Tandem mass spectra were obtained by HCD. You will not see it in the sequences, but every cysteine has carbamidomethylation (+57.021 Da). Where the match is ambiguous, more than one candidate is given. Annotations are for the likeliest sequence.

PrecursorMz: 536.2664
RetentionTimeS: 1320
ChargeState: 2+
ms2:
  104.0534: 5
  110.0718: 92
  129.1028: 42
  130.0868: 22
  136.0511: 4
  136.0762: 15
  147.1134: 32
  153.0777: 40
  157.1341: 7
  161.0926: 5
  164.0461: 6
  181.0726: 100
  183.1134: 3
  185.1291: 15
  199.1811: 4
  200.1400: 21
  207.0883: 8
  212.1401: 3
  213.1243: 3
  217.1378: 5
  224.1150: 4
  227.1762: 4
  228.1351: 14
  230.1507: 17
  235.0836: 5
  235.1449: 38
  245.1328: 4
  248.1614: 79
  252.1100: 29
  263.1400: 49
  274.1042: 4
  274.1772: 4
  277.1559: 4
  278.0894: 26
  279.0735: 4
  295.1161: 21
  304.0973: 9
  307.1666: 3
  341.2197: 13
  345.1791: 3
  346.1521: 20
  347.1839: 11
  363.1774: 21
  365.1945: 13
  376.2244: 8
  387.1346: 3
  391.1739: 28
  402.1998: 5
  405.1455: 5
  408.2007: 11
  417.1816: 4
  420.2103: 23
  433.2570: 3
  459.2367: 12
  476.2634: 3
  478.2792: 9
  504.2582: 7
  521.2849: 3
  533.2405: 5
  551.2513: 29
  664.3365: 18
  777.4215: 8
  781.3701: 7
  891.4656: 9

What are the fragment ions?
181.0726 b1, 110.0718 imm(H), 248.1614 y2, 129.1028 y1-H2O, 153.0777 a1, 147.1134 y1, 551.2513 y5, 391.1739 b3-NH3, 278.0894 b2-NH3, 420.2103 y4, 130.0868 y1-NH3, 200.1400 internal NL-CO, 295.1161 b2, 664.3365 y6, 230.1507 y2-H2O, 228.1351 internal NL, 341.2197 internal NLL, 408.2007 b3, 891.4656 y8, 304.0973 internal MGD, 777.4215 y7, 504.2582 b4-NH3, 402.1998 y4-H2O, 217.1378 internal LM-CO, 405.1455 internal MGDT, 104.0534 imm(M), 533.2405 y5-H2O, 245.1328 internal LM, 417.1816 internal LMGD, 274.1042 internal GDT, 227.1762 internal LL, 199.1811 internal LL-CO, 521.2849 b4, 345.1791 y3-H2O

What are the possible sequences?
[+43.0058]-HNLLMGDTK (high, 99%)